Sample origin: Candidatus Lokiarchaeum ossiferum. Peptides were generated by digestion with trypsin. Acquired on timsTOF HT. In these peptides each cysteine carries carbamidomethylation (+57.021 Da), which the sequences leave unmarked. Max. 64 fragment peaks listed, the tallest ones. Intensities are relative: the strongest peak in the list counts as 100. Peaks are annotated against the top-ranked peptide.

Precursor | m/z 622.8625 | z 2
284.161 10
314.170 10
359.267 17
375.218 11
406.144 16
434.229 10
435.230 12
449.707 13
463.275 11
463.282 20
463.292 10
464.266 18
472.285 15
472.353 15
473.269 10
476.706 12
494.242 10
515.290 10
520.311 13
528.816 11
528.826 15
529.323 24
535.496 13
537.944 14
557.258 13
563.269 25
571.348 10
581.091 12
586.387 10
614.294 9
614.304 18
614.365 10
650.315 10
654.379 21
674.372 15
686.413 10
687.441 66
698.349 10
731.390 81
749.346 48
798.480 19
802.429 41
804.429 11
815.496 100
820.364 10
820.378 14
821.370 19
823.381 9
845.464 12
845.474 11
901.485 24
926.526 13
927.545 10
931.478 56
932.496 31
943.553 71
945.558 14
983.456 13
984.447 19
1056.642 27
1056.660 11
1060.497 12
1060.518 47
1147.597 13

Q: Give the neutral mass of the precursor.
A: The expression (m/z − 1.00728) × 2 evaluates to 1243.710 Da.

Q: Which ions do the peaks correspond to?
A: y3 +VLK (359.267); y4 +I (472.353); y5 +N (586.387); y6 +T (687.441); y7 +Q (815.496); y8 +Q (943.553); y8++ (472.285); y9 +I (1056.642); y9++ (528.826); y7-NH3 (798.480); y8-NH3 (926.526); y8-H2O++ (463.275); y9-NH3++ (520.311); b3-H2O (284.161)

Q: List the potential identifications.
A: STIQQTNIVLK
Reliability: secure, 99%